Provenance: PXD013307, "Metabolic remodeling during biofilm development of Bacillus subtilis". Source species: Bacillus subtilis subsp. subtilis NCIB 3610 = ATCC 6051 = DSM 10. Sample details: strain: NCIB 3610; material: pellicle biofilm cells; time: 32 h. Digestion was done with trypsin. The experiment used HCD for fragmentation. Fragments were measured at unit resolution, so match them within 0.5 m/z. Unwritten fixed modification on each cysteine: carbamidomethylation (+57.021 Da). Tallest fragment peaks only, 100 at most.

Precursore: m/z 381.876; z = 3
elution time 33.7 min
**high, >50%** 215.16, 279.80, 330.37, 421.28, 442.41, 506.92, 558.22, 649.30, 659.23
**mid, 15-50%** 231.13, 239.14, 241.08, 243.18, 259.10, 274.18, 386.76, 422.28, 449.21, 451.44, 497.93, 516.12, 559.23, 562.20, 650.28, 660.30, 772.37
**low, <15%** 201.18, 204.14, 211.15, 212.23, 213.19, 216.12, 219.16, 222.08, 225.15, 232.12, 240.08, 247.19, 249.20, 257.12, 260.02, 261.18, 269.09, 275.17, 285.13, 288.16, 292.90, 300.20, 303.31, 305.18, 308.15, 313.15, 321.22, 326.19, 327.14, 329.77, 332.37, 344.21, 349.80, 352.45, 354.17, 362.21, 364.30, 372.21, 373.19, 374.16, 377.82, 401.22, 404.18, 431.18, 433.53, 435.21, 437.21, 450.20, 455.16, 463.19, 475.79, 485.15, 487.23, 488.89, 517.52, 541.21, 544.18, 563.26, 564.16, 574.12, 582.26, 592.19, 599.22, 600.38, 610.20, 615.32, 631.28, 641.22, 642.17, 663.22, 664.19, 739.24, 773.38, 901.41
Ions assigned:
y3	421.28
y5	659.23
y4	558.22
y4(2+)	279.80
a2	215.16
y5(2+)	330.37
y8(2+)	516.12
y6(2+)	386.76
y6	772.37
b2 or b4(2+)	243.18
y7(2+)	451.44
y5 M+1	660.30
y2	274.18
y4 M+1	559.23
y3 M+1	422.28
b6(2+)	362.21
b3-H2O	354.17
y6 M+1	773.38
b3	372.21
y7	901.41
Top hit: LEELTHFVR (99%)
Matched intensity: 51% | Cleavages seen: 7 of 8 | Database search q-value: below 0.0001 | Protein: N-acetyl-S-alkylcysteine monooxygenase (cmoO, O34846) | Location: 135-143 | Residues whose order the peaks leave open: V8-R9